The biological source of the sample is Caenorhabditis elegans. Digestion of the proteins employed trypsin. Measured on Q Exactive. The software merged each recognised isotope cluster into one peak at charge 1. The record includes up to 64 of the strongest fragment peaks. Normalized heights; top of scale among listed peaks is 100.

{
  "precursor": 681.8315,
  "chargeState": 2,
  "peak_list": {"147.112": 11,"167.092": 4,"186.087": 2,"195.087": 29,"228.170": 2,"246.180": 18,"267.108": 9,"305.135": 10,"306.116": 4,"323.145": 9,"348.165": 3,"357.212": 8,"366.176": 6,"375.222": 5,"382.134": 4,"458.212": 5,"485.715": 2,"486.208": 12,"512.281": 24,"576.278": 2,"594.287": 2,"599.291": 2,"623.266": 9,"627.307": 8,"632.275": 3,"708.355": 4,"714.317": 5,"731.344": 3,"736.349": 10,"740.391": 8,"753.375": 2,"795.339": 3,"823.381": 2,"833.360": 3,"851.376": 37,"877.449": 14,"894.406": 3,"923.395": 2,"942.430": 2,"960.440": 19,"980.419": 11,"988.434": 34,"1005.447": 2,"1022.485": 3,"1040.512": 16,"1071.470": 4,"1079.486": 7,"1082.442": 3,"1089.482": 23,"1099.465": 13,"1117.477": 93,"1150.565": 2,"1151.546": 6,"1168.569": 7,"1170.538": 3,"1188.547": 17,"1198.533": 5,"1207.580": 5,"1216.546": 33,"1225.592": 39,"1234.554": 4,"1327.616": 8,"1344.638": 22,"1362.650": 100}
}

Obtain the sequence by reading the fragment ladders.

From precursor m/z 681.8315 and charge 2+, the neutral mass comes to 1361.648 Da.

Starting from water plus a proton (19.018), the y series reads from the C-terminus:
y1 147.112: +128.094 = K
y2 246.180: +99.068 = V
y3 375.222: +129.042 = E
y4 512.281: +137.059 = H
y5 627.307: +115.026 = D
y6 740.391: +113.084 = L/I
y7 877.449: +137.058 = H
y8 1040.512: +163.063 = Y
y9 1168.569: +128.057 = Q
y10 1225.592: +57.023 = G
Gap between the last y ion and the whole peptide (MH+): 137.06 = H

b ions: N-terminus first, starting mass one proton (1.007):
b2 195.087: +194.080 = a gap that may be G + H (this step gives no order)
b3 323.145: +128.058 = Q
b4 486.208: +163.063 = Y
b5 623.266: +137.058 = H
b6 736.349: +113.083 = L/I
b7 851.376: +115.027 = D
b8 988.434: +137.058 = H
b9 1117.477: +129.043 = E
b10 1216.546: +99.069 = V
Delta (MH+ - H2O - last b): 128.10 = K

Matched peptide: HGQYHLDHEVK. Calculated mass: 1361.648 Da. Telling L from I takes more than these masses.

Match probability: 99%
Marked peaks:
147.112	y1
167.092	a2
186.087	internal-GQ
195.087	b2
228.170	y2-H2O
246.180	y2
267.108	internal-HE
305.135	b3-H2O
306.116	b3-NH3
323.145	b3
357.212	y3-H2O
366.176	internal-HLD
375.222	y3
382.134	internal-DHE
458.212	a4
485.715	b8-H2O^2+
486.208	b4
512.281	y4
576.278	y9-NH3^2+
623.266	b5
627.307	y5
708.355	a6
736.349	b6
740.391	y6
823.381	a7
833.360	b7-H2O
851.376	b7
877.449	y7
960.440	a8
988.434	b8
1040.512	y8
1089.482	a9
1099.465	b9-H2O
1117.477	b9
1150.565	y9-H2O
1151.546	y9-NH3
1168.569	y9
1188.547	a10
1198.533	b10-H2O
1207.580	y10-H2O
1216.546	b10
1225.592	y10
1362.650	parent